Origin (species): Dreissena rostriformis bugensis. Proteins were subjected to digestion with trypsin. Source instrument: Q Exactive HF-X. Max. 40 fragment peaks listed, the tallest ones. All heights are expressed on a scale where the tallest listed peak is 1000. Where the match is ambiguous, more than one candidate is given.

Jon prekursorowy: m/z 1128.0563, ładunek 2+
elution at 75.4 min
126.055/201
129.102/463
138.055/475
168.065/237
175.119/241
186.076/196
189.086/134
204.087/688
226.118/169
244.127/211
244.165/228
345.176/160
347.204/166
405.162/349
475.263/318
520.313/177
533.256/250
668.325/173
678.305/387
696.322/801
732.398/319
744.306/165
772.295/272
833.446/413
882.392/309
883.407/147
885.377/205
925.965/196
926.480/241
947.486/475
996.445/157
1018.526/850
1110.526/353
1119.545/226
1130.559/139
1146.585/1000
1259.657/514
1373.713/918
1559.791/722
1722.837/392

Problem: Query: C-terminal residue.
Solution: R, arginine.

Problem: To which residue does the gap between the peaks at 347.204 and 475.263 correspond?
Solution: The interval measures 128.059 and matches glutamine (Q), residue mass 128.059.

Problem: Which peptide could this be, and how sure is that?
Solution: TSTDKYWNLQANTGTVQATR
Confidence: 0.99
Next best: nothing close

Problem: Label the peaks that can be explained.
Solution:
  175.119 y1
  189.086 b2
  244.127 int. DK
  345.176 int. TDK
  347.204 y3
  405.162 b4
  475.263 y4
  533.256 b5
  668.325 a6
  678.305 b6-H2O
  696.322 b6
  732.398 y7
  833.446 y8
  882.392 b7
  925.965 y16(2+)
  947.486 y9
  996.445 b8
  1018.526 y10
  1119.545 prec-NH3(2+)
  1146.585 y11
  1259.657 y12
  1373.713 y13
  1559.791 y14
  1722.837 y15

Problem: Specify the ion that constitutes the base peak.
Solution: m/z 1146.585 is identified as y11, representing the last 11 residues (QANTGTVQATR), charge 1+.